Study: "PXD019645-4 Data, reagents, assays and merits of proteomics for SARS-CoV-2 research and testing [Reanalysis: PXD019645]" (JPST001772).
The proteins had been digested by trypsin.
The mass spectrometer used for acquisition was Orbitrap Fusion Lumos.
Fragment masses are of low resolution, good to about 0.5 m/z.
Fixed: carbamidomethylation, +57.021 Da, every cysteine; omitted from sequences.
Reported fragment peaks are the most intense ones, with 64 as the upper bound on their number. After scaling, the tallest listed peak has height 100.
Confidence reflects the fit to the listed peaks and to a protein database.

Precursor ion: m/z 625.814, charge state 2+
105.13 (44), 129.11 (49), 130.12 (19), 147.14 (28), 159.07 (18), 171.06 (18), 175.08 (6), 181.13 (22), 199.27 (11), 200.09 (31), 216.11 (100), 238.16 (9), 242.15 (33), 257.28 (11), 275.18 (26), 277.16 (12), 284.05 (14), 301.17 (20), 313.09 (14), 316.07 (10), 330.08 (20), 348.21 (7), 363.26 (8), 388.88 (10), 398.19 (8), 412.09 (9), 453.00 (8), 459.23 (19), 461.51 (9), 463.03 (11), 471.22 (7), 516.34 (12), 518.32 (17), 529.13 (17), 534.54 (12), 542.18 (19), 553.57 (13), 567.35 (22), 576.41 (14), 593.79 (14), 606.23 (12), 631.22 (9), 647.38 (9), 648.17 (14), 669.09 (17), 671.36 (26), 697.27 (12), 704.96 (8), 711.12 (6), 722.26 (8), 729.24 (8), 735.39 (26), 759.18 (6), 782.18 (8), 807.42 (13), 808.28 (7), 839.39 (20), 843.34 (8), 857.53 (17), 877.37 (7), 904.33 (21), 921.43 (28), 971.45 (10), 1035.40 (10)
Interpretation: SQNWEM[Oxidation]AIKK
Certainty: 0.99
Formula: C54H87N15O17S
Calculated monoisotopic mass: 1249.6125 Da
Matched intensity: 36%
Bonds covered: 7 of 9
Neutral mass: 1249.613 Da
Order not fixed by the main ion series: S1-Q2, A7-I8
Fragment matches: [(129.11, "y1-H2O+"), (147.14, "y1+"), (159.07, "imm. W"), (216.11, "b2+"), (275.18, "y2+"), (313.09, "b3-NH3+"), (330.08, "b3+"), (459.23, "y4+"), (516.34, "b4+"), (518.32, "y8++"), (606.23, "y5+"), (735.39, "y6+"), (921.43, "y7+"), (1035.40, "y8+")]